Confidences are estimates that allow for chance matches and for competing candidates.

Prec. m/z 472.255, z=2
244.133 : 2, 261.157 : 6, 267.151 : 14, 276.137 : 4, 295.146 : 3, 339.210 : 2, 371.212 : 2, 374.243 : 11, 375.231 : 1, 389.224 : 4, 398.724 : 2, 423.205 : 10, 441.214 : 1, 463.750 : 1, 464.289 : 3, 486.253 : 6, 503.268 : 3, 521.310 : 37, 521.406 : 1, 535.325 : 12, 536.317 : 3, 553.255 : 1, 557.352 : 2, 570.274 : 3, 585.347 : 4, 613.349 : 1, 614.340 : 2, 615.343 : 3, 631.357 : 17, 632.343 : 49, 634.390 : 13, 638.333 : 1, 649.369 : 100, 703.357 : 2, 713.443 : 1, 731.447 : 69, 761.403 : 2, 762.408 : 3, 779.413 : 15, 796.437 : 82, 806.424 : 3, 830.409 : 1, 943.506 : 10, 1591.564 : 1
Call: FFQFLNK
Assignment confidence: 99%
Modified residues: none
Molecular formula: C48H66N10O10
Calculated monoisotopic mass: 942.4963 Da
Explained intensity: 68%
Bonds covered: 5 of 6
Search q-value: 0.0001
Taxon: Phytophthora nicotianae
Precursor neutral mass: 942.495 Da
Order not shown by the fragments: N6-K7
Peaks accounted for: 261.157 y2+ | 374.243 y3+ | 521.310 y4+ | 649.369 y5+ | 796.437 y6+ | 398.724 y6++ | 295.146 b2+ | 423.205 b3+ | 570.274 b4+ | 244.133 y2-NH3+ | 632.343 y5-NH3+ | 779.413 y6-NH3+ | 267.151 a2+ | 463.750 parent-NH3++ | 943.506 parent+ | 276.137 int FQ

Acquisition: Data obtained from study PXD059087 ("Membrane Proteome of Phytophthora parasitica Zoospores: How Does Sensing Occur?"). Organism: Phytophthora nicotianae. The sample: material: zoospore flagella membrane fraction; time: zoospore stage; medium: V8 liquid medium, then 2% water agar for 7 days, zoospores released in water; extract: membrane-enriched (Mem-PER), SDS-PAGE gel band in-gel tryptic digest. Proteolysis was carried out with trypsin. Mass spectrometer: timsTOF Pro.